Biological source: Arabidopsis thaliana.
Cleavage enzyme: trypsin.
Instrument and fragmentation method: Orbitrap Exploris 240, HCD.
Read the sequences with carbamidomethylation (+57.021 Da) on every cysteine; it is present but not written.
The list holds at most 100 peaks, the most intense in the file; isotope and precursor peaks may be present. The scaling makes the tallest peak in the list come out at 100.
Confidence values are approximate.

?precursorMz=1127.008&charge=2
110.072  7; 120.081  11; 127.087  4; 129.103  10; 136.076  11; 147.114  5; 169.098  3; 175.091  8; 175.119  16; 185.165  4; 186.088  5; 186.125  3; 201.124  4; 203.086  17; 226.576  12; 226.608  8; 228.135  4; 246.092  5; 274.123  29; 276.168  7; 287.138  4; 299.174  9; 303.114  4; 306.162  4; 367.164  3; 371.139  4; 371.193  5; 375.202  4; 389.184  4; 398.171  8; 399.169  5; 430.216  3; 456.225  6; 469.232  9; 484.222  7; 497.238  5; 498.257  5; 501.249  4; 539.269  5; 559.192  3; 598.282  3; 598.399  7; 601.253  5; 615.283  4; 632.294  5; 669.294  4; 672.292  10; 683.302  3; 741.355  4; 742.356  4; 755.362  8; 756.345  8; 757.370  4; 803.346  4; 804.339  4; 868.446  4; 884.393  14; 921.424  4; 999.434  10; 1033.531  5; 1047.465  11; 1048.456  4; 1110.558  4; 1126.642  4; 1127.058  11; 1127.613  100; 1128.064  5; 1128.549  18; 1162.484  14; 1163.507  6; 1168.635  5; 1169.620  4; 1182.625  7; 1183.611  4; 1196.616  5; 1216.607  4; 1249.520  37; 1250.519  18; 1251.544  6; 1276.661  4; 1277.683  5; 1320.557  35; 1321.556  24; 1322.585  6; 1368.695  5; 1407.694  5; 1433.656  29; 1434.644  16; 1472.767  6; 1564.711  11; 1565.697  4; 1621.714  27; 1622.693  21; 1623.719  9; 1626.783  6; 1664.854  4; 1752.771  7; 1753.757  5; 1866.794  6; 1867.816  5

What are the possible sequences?
AMALNMGMLASYDQSAEYMR [99%]

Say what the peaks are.
136.076 → imm(Y)
175.091 → a(2)
175.119 → y(1)
203.086 → b(2)
228.135 → internal LN
246.092 → internal NM
274.123 → b(3)
287.138 → internal QSA
299.174 → internal ALN
303.114 → internal NMG
306.162 → y(2)
430.216 → internal MALN
469.232 → y(3)
484.222 → b(5)-NH3
501.249 → b(5)
632.294 → b(6)
669.294 → y(5)
672.292 → b(7)-NH3
756.345 → y(6)
884.393 → y(7)
999.434 → y(8)
1162.484 → y(9)
1249.520 → y(10)
1250.519 → y(10) 13C
1320.557 → y(11)
1321.556 → y(11) 13C
1433.656 → y(12)
1564.711 → y(13)
1621.714 → y(14)
1752.771 → y(15)
1866.794 → y(16)

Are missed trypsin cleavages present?
None present.

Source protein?
Mitochondrial dicarboxylate/tricarboxylate transporter DTC (DTC, Q9C5M0), residues 177 to 196; number of other genes with the same peptide: 1.